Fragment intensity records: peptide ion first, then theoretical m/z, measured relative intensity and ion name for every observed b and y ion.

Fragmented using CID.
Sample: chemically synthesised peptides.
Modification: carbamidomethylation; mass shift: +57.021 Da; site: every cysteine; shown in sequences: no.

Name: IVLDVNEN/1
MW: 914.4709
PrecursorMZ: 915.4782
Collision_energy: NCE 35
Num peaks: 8
376.146 11 y_3
441.271 19 b_4
475.215 14 y_4
540.339 40 b_5
590.242 15 y_5
654.382 22 b_6
703.326 39 y_6
783.425 100 b_7

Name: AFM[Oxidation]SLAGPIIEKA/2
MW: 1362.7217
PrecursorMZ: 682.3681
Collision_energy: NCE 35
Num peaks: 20
218.150 6 y_2
347.193 11 y_3
366.148 6 b_3
453.180 3 b_4
456.282 2 y_9^2
460.277 17 y_4
566.264 24 b_5
573.361 30 y_5
637.301 53 b_6
646.850 7 y_12^2
670.413 13 y_6
694.323 5 b_7
727.435 75 y_7
798.472 100 y_8
904.460 16 b_9
911.556 7 y_9
998.588 20 y_10
1017.544 22 b_10
1145.623 4 y_11
1146.586 22 b_11

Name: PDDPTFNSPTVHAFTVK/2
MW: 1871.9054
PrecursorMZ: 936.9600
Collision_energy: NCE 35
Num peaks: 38
328.114 6 b_3
347.229 4 y_3
425.167 1 b_4
494.297 5 y_4
500.285 1 y_9^2
526.214 3 b_5
565.334 6 y_5
600.822 1 y_11^2
654.796 5 b_12^2
673.283 8 b_6
674.356 6 y_12^2
690.315 2 b_13^2
702.393 17 y_6
724.880 5 y_13^2
763.849 2 b_14^2
773.407 100 y_14^2
787.326 14 b_7
801.462 3 y_7
814.373 4 b_15^2
830.920 60 y_15^2
863.907 14 b_16^2
874.358 9 b_8
888.434 4 y_16^2
902.509 3 y_8
999.562 37 y_9
1072.458 1 b_10
1086.594 28 y_10
1171.527 5 b_11
1200.637 30 y_11
1308.585 9 b_12
1347.706 14 y_12
1379.623 5 b_13
1448.753 3 y_13
1526.691 6 b_14
1545.806 6 y_14
1627.739 1 b_15
1660.833 2 y_15
1726.807 2 b_16

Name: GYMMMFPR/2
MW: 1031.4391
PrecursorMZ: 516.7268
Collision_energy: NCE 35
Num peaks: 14
175.119 3 y_1
221.092 20 b_2
272.172 40 y_2
352.133 43 b_3
406.684 89 y_6^2
419.240 97 y_3
483.173 30 b_4
488.216 3 y_7^2
550.281 88 y_4
614.214 73 b_5
681.321 100 y_5
761.282 45 b_6
812.362 61 y_6
858.335 5 b_7

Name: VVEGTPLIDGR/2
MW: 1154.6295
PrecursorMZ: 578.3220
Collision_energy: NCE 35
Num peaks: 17
199.144 16 b_2
232.140 7 y_2
328.187 7 b_3
335.698 3 y_6^2
347.167 14 y_3
385.208 2 b_4
460.251 6 y_4
479.254 15 y_9^2
486.256 33 b_5
528.788 6 y_10^2
670.388 100 y_6
696.393 1 b_7
771.436 9 y_7
809.477 5 b_8
828.457 31 y_8
924.504 4 b_9
957.500 56 y_9

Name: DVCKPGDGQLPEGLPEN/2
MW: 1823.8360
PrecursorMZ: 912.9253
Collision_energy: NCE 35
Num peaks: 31
359.156 41 y_3
375.133 8 b_3
415.179 1 b_8^2
472.240 3 y_4
503.228 5 b_4
529.262 3 y_5
600.281 1 b_5
657.302 3 b_6
658.304 2 y_6
677.309 2 b_13^2
725.862 3 y_14^2
733.851 7 b_14^2
755.357 81 y_7
772.329 11 b_7
782.377 4 b_15^2
805.878 17 y_15^2
829.351 3 b_8
846.898 29 b_16^2
855.412 23 y_16^2
868.441 18 y_8
957.409 9 b_9
1053.521 12 y_10
1070.494 75 b_10
1167.546 3 b_11
1168.548 3 y_11
1225.570 2 y_12
1296.589 13 b_12
1322.622 37 y_13
1353.610 5 b_13
1450.717 5 y_14
1466.694 100 b_14

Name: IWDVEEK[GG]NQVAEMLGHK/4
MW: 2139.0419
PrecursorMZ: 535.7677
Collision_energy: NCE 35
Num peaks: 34
227.642 1 y_4^2
293.163 2 y_5^2
300.171 10 b_2
341.193 3 y_3
357.684 1 y_6^2
393.202 4 y_7^2
415.198 6 b_3
442.737 4 y_8^2
454.277 4 y_4
456.907 5 y_11^3
499.921 4 y_12^3
507.748 15 b_7^2
514.266 4 b_4
542.935 2 y_13^3
563.787 7 y_10^2
564.770 5 b_8^2
575.958 27 y_14^3
585.318 4 y_5
614.300 100 y_15^3
628.799 5 b_9^2
643.309 3 b_5
665.319 3 b_16^3
676.327 87 y_16^3
678.333 2 b_10^2
684.856 3 y_11^2
714.360 13 y_6
749.378 6 y_12^2
772.351 3 b_6
778.373 3 b_12^2
785.397 11 y_7
813.899 5 y_13^2
843.893 1 b_13^2
863.433 3 y_14^2
884.466 2 y_8

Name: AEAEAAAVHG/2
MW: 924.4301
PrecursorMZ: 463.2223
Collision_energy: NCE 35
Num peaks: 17
201.087 51 b_2
213.098 12 y_2
272.124 22 b_3
312.167 10 y_3
363.182 17 y_8^2
383.204 40 y_4
401.167 23 b_4
425.706 16 b_9^2
427.704 15 y_9^2
454.241 100 y_5
472.204 9 b_5
525.278 40 y_6
543.241 23 b_6
614.278 10 b_7
654.321 27 y_7
713.346 14 b_8
725.358 93 y_8

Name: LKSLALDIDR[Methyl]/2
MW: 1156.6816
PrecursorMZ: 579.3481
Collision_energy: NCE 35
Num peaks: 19
189.135 4 y_1
242.186 17 b_2
304.162 2 y_2
329.218 5 b_3
417.246 13 y_3
427.771 3 b_8^2
442.302 5 b_4
485.284 1 b_9^2
513.340 10 b_5
522.806 19 y_9^2
532.273 17 y_4
626.424 9 b_6
645.357 28 y_5
716.394 30 y_6
741.451 7 b_7
829.478 20 y_7
854.535 2 b_8
916.510 100 y_8
969.562 7 b_9

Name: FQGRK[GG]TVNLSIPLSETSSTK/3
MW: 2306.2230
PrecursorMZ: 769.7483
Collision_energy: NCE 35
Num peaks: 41
276.134 2 b_2
416.725 2 b_6^2
422.225 3 y_4
426.719 1 y_8^2
466.259 3 b_7^2
475.245 12 y_9^2
489.257 1 b_4
523.272 5 y_5
531.787 3 y_10^2
575.304 1 y_11^2
579.823 16 b_9^2
623.339 15 b_10^2
631.846 3 y_12^2
652.315 4 y_6
679.881 93 b_11^2
728.407 4 b_12^2
731.395 7 b_5
738.401 2 y_14^2
739.347 9 y_7
784.949 3 b_13^2
788.925 1 y_15^2
828.465 2 b_14^2
832.442 1 b_6
852.431 3 y_8
892.986 3 b_15^2
931.511 8 b_7
943.510 2 b_16^2
949.484 100 y_9
987.026 2 b_17^2
988.045 2 y_17^2
1016.555 4 y_18^2
1045.554 2 b_8
1062.568 8 y_10
1080.585 1 y_19^2
1081.066 1 b_19^2
1149.600 7 y_11
1158.638 1 b_9
1245.670 2 b_10
1262.684 1 y_12
1358.754 6 b_11
1376.727 1 y_13

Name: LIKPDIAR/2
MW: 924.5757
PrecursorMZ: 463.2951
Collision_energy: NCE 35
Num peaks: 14
175.119 4 y_1
227.175 6 b_2
286.164 1 y_5^2
350.211 83 y_6^2
355.270 3 b_3
359.240 12 y_3
376.239 1 b_7^2
406.753 8 y_7^2
452.323 4 b_4
474.267 2 y_4
567.350 6 b_5
571.320 100 y_5
699.415 28 y_6
751.471 2 b_7

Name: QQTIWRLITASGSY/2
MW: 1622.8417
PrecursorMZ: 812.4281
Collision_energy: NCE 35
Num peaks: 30
269.113 5 y_2
326.135 7 y_3
358.172 4 b_3
413.167 33 y_4
463.764 2 b_7^2
471.256 5 b_4
484.204 19 y_5
520.306 4 b_8^2
570.830 5 b_9^2
577.304 12 y_10^2
585.251 77 y_6
606.348 12 b_10^2
633.846 7 y_11^2
649.864 30 b_11^2
657.336 16 b_5
678.375 11 b_12^2
684.370 14 y_12^2
698.336 21 y_7
721.891 51 b_13^2
748.399 28 y_13^2
926.521 28 b_7
967.521 19 y_9
1039.605 100 b_8
1140.652 32 b_9
1153.600 25 y_10
1211.690 81 b_10
1266.684 2 y_11
1298.722 11 b_11
1355.743 5 b_12
1367.732 12 y_12

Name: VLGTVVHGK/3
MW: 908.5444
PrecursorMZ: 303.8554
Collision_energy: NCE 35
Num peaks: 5
213.160 16 b_2
349.203 100 y_7^2
405.745 20 y_8^2
440.262 1 y_4
539.330 1 y_5